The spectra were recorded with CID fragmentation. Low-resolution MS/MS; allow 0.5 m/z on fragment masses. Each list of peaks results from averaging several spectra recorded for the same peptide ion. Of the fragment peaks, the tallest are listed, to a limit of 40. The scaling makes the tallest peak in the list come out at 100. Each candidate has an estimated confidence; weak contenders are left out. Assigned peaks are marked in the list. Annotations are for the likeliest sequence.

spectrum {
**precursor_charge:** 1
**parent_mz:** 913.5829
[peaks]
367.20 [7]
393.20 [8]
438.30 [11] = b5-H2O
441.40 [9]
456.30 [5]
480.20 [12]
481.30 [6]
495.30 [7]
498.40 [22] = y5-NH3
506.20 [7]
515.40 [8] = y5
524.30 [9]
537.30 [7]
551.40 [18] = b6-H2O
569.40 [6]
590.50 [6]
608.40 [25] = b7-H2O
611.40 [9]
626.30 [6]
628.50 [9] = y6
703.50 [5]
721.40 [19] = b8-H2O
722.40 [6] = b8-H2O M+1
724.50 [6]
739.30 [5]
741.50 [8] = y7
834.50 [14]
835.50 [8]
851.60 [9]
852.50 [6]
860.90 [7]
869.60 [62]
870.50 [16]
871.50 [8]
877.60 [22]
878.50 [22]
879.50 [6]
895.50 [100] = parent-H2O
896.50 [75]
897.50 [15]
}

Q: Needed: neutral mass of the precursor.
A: 912.576 Da = 1 × (m/z − 1.00728).

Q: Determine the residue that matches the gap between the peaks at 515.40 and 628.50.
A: Taking the difference yields 113.10, in agreement with leucine or isoleucine (L/I), residue mass 113.08.

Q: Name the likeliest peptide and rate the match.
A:
#1 ATLLGLGLR 99%

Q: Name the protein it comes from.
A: Large ribosomal subunit protein uL30 (rpmD, P0AG51), residues 22 to 30.

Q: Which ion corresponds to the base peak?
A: m/z 895.50 is due to parent-H2O, that is, the whole peptide after loss of water.

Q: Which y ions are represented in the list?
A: y5, y6 and y7.